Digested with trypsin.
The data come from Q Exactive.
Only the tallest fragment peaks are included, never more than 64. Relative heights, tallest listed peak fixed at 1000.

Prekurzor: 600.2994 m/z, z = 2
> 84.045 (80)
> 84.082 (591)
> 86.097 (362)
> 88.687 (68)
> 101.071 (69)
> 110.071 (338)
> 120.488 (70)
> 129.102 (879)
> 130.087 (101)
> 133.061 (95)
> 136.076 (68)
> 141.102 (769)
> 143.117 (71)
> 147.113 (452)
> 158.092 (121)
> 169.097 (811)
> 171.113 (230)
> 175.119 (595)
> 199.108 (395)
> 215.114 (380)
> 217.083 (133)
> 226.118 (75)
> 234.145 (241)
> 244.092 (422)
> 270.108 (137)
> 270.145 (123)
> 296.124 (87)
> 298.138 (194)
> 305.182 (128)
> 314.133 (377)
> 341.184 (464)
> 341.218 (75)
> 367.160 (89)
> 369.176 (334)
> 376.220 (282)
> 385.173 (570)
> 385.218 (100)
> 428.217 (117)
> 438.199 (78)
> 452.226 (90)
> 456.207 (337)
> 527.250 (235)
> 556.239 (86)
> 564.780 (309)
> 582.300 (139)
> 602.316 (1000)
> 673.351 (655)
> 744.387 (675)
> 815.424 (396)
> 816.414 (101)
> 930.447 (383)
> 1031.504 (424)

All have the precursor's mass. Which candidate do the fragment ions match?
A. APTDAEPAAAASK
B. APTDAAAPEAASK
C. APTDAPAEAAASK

APTDAAAPEAASK, listed as B. Matches among the b and y ions: 13 for A, 16 for B and 13 for C.

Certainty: near certain
What each peak is: 147.113 is y1 +K, 234.145 is y2 +S, 305.182 is y3 +A, 376.220 is y4 +A, 602.316 is y6 +PE, 673.351 is y7 +A, 744.387 is y8 +A, 815.424 is y9 +A, 930.447 is y10 +D, 1031.504 is y11 +T, 564.780 is y12^2 +P, 169.097 is b2 +AP, 270.145 is b3 +T, 385.173 is b4 +D, 456.207 is b5 +A, 527.250 is b6 +A, 129.102 is y1-H2O, 130.087 is y1-NH3, 367.160 is b4-H2O, 438.199 is b5-H2O, 141.102 is a2, 428.217 is a5, 171.113 is int(PT-CO), 199.108 is int(PT), 217.083 is int(TD), 296.124 is int(PTD-H2O), 298.138 is int(APE), 314.133 is int(PTD), 369.176 is int(AAPE), 84.045 is immonium E-H2O, 84.082 is immonium K-NH3